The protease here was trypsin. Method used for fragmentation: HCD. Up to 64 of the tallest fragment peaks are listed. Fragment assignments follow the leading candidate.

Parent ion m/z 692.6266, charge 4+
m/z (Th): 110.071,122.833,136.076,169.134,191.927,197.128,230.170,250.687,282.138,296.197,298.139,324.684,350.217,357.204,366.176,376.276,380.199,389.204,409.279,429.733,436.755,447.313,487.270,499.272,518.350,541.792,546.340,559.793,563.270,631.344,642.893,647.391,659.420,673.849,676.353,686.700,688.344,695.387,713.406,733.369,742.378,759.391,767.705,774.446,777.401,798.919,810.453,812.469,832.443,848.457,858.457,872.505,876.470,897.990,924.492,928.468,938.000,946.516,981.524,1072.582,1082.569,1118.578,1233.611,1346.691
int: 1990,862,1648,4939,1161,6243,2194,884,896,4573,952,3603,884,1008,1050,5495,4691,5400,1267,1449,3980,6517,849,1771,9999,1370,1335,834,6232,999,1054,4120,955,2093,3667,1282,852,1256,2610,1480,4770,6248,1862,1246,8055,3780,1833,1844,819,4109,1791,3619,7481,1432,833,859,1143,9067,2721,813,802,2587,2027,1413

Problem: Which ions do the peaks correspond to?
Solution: 376.276 = y1 +K[+229.1629], 447.313 = y2 +A, 518.350 = y3 +A, 647.391 = y4 +E, 810.453 = y5 +Y, 924.492 = y6 +N, 981.524 = y7 +G, 1118.578 = y8 +H, 559.793 = y8++, 1233.611 = y9 +D, 1346.691 = y10 +L, 673.849 = y10++, 742.378 = y11++ +H, 798.919 = y12++ +I, 848.457 = y13++ +V, 897.990 = y14++ +V, 946.516 = y15++ +P, 631.344 = y15+++, 563.270 = b3 +[+229.1629]-AM[+15.9949]D, 676.353 = b4 +I, 777.401 = b5 +T, 876.470 = b6 +V, 1072.582 = b8 +PV, 733.369 = y11-H2O++, 938.000 = y15-NH3++, 499.272 = b3-CH4SO, 713.406 = b5-CH4SO, 759.391 = b5-H2O, 812.469 = b6-CH4SO, 858.457 = b6-H2O, 169.134 = int(VP-CO), 197.128 = int(VP), 296.197 = int(VPV), 350.217 = int(VIH), 366.176 = int(HLD), 409.279 = int(PVVI), 546.340 = int(PVVIH), 659.420 = int(PVVIHL), 110.071 = imm(H), 136.076 = imm(Y), 230.170 = tag ion

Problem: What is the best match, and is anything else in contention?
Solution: [+229.1629]-AM[+15.9949]DITVPVVIHLDHGNYEAAK[+229.1629]
Assignment confidence: 99%

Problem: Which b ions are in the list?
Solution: b3, b4, b5, b6 and b8.

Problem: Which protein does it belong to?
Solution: Class II fructose-1,6-bisphosphate aldolase (fba, A0A0D6UFA6), residues 73 to 93.